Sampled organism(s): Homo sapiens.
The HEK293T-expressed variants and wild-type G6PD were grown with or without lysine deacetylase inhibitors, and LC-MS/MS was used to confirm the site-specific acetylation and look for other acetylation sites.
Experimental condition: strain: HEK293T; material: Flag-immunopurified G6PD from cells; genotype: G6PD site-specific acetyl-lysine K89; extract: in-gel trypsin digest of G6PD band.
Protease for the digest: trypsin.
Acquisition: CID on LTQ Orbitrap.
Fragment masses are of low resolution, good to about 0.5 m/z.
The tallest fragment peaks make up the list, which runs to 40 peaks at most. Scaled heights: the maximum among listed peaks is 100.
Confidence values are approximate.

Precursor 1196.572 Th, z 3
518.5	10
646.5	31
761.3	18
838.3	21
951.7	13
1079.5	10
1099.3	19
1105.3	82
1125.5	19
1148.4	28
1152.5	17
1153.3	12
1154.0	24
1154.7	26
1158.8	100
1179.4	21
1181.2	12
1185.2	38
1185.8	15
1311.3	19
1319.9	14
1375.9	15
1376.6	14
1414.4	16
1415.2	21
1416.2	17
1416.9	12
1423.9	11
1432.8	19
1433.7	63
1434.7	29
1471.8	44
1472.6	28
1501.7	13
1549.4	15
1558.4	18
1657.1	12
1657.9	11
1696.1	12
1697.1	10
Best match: DVMQNHLLQMLC(cam)LVAMEKPASTNSDDVRDEK
Posterior probability: 0.90
PTMs: carbamidomethylation on C12 | From protein: Glucose-6-phosphate 1-dehydrogenase (G6PD, P11413) | Location: 258-288
Assigned peaks:
518.5	10 <?>
646.5	31 <y5>
761.3	18 <y6>
838.3	21 <b7>
951.7	13 <b8>
1079.5	10 <b9>
1099.3	19 <?>
1105.3	82 <b29^3>
1125.5	19 <y29^3>
1148.4	28 <?>
1152.5	17 <?>
1153.3	12 <?>
1154.0	24 <?>
1154.7	26 <?>
1158.8	100 <?>
1179.4	21 <?>
1181.2	12 <?>
1185.2	38 <?>
1185.8	15 <?>
1311.3	19 <?>
1319.9	14 <?>
1375.9	15 <y24^2>
1376.6	14 <?>
1414.4	16 <b25^2>
1415.2	21 <?>
1416.2	17 <?>
1416.9	12 <?>
1423.9	11 <?>
1432.8	19 <?>
1433.7	63 <y13>
1434.7	29 <y13 M+1>
1471.8	44 <b26^2>
1472.6	28 <?>
1501.7	13 <?>
1549.4	15 <?>
1558.4	18 <?>
1657.1	12 <b29^2>
1657.9	11 <?>
1696.1	12 <?>
1697.1	10 <?>